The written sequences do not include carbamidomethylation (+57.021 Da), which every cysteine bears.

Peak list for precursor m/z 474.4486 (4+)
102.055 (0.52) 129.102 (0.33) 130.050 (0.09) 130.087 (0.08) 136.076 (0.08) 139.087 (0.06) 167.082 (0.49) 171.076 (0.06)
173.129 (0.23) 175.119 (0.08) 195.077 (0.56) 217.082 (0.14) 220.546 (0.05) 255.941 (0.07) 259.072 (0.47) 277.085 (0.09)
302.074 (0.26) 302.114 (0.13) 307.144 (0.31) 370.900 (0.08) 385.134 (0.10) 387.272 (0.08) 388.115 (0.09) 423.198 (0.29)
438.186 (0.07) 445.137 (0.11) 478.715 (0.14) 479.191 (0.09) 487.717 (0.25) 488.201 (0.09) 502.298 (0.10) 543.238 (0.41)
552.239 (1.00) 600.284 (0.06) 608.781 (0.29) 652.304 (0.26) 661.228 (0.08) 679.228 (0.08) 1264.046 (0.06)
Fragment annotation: 307.144 (y2 +CK) | 438.186 (y3 +M) | 423.198 (y6^2 +NRH) | 487.717 (y7^2 +E) | 552.239 (y8^2 +E) | 608.781 (y9^2 +L) | 652.304 (y10^2 +S) | 277.085 (b2 +EM[Oxidation]) | 679.228 (b6) | 129.102 (y1-H2O) | 130.087 (y1-NH3) | 478.715 (y7-H2O^2) | 543.238 (y8-H2O^2) | 259.072 (b2-H2O) | 388.115 (b3-H2O) | 445.137 (b4-H2O) | 102.055 (a1) | 217.082 (internal-ES)
ID: EM[Oxidation]EGESLEENRHMCK (99%)
Modified residues: oxidation on M2; Theoretical neutral mass: 1893.7655 Da; Explained intensity: 63%; Cleavages seen: 8 of 14

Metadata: Derived from Arabidopsis thaliana. Atlas of the proteome and phosphoproteome of 30 tissues of Arabidopsis thaliana Col-0, with protein complex profiling by size-exclusion chromatography in leaf, flower and root, and a seed protein chase experiment with cycloheximide or MG132 over 8 to 24 h. Each sample was deeply fractionated offline, so runs are fractions of samples. Conditions of this sample: strain: Columbia-0; genotype: wild type. The digesting enzyme was trypsin. Instrument = Q Exactive HF; fragmentation = HCD.